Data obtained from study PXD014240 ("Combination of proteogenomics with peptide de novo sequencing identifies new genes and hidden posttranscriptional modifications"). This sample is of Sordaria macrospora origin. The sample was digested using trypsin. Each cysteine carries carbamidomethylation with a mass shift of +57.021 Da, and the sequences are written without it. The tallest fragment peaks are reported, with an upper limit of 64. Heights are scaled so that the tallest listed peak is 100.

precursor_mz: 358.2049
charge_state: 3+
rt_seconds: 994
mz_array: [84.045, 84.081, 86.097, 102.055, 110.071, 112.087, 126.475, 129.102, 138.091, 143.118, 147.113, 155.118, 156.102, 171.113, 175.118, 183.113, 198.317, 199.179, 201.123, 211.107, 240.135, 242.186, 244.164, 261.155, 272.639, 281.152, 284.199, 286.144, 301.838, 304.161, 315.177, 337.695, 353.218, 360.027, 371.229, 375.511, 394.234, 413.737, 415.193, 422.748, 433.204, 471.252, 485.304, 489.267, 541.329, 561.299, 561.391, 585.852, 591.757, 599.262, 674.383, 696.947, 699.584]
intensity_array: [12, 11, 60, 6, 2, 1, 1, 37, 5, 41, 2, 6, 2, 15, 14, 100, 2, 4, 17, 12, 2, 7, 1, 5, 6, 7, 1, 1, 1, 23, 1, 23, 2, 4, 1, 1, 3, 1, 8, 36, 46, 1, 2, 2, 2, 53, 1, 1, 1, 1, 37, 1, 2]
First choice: EVGLLKEER (confidence 0.99)
Calculated monoisotopic mass: 1071.5924 Da
Error: +0.4 ppm
Backbone bonds with an ion: 7 of 8
Protein match: Protein CASP (SMACR_04463, A0A8S9A133)
Observed mass: 1071.593 Da
Interpreted peaks: y1+ at 175.12, y2+ at 304.16, y3+ at 433.20, y4+ at 561.30, y4++ at 281.15, y5+ at 674.38, y5++ at 337.70, y6++ at 394.23, y7++ at 422.75, y3-H2O+ at 415.19, y4-NH3++ at 272.64, y7-H2O++ at 413.74, b2-H2O+ at 211.11, a1+ at 102.06, a2+ at 201.12, internal GL-CO at 143.12, internal GL at 171.11, internal LK at 242.19, internal GLL at 284.20, internal LKE-H2O at 353.22, internal LKE at 371.23, immonium E-H2O at 84.05, immonium K-NH3 at 84.08, immonium L/I at 86.10, immonium R-NH3 at 112.09